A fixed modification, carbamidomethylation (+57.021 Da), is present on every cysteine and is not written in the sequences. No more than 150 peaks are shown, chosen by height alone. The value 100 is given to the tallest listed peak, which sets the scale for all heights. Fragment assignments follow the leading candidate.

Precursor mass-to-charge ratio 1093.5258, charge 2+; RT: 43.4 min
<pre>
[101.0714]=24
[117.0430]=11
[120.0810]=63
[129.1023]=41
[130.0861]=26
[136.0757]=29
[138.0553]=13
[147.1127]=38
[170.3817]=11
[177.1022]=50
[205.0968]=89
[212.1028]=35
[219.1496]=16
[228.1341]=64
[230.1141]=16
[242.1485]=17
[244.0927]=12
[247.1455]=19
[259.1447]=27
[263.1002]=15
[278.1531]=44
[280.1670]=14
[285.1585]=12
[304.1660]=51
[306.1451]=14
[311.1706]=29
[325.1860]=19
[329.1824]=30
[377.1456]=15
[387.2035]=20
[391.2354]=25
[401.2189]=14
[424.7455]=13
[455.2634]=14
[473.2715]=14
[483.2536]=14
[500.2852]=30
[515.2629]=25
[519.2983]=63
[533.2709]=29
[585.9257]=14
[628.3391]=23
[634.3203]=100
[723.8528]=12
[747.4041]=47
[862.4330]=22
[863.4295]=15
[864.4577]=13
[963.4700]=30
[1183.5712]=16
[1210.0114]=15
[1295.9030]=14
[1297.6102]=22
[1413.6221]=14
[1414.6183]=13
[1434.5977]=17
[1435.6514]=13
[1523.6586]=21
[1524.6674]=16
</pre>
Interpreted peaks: 147.1127 [y_1 +K], 278.1531 [y_2 +M], 391.2354 [y_3 +L], 519.2983 [y_5 +GA], 634.3203 [y_6 +N[+0.9840]], 747.4041 [y_7 +I], 862.4330 [y_8 +D], 963.4700 [y_9 +T], 1183.5712 [y_11 +GY], 1297.6102 [y_12 +N], 205.0968 [b_2 +GF], 304.1660 [b_3 +V], 533.2709 [b_5 +QT], 129.1023 [y_1-H2O], 130.0861 [y_1-NH3], 1523.6586 [y_14-NH3], 515.2629 [b_5-H2O], 628.3391 [b_6-H2O], 177.1022 [a_2], 212.1028 [int(QT-H2O)], 219.1496 [int(FV-CO)], 228.1341 [int(VQ)], 230.1141 [int(QT)], 242.1485 [int(IQ)], 244.0927 [int(QD)], 247.1455 [int(FV)], 311.1706 [int(VQT-H2O)], 329.1824 [int(VQT)], 101.0714 [Q immonium], 120.0810 [F immonium], 136.0757 [Y immonium], 863.4295 [y_8 isotope], 1524.6674 [y_14-NH3 isotope]
Putative peptide: GFVQTIQDNGYTDIN[+0.9840]GALMK
How sure: 0.99
Close rivals: none in contention
PTMs: deamidation on N15
Theoretical neutral mass: 2185.0361 Da
Precursor error: +0.4 ppm
Bond coverage: 13 of 19
Protein: Inter-alpha-trypsin inhibitor heavy chain H3 (LOC106565822, A0A1S3LD30)
Protein positions: 359-378
Neutral mass: 2185.037 Da

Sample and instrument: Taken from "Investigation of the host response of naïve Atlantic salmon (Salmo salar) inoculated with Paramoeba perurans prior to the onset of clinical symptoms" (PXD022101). The sample under study is from Salmo salar. Experimental condition: material: blood serum. Cleaved with trypsin. Acquisition details: instrument Q Exactive, fragmentation HCD.